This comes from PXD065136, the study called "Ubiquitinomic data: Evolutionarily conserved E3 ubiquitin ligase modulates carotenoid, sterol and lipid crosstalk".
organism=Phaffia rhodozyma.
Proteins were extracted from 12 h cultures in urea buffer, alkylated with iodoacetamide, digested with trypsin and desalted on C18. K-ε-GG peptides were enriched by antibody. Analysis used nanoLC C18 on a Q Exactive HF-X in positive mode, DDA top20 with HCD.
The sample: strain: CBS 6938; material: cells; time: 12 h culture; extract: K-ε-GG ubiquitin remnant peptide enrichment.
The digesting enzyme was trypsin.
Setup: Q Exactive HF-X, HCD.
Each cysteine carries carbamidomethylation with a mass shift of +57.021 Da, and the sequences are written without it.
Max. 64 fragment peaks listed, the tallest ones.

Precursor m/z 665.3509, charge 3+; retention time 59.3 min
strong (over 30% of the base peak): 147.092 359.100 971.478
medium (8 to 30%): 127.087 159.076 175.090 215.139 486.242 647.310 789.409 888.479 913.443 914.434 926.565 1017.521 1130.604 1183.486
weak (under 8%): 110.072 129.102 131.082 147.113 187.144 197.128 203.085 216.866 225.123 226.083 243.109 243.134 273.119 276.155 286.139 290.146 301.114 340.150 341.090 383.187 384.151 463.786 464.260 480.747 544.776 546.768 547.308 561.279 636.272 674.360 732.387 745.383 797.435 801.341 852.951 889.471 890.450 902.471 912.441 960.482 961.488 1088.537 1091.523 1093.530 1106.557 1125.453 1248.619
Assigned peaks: y_1 at 147.113; y_2 at 276.155; y_5 at 547.308; y_7 at 732.387; y_8 at 789.409; y_9 at 888.479; y_10 at 1017.521; y_11 at 1130.604; y_16²⁺ at 797.435; b_2 at 159.076; b_3 at 273.119; b_8²⁺ at 383.187; b_11 at 1106.557; y_1-H2O at 129.102; y_17-NH3²⁺ at 852.951; b_4-NH3 at 384.151; b_10-NH3 at 960.482; b_10-NH3²⁺ at 480.747; b_11-H2O²⁺ at 544.776; a_2 at 131.082; GGQ internal at 243.109; EVG internal at 286.139; H immonium at 110.072
Proposed sequence: TGNQGVAHVLEVGGQGTIEK - 99%
Mods: none | Formula: C84H140N26O30 | Bonds covered: 12 of 19 | Measured neutral mass: 1993.031 Da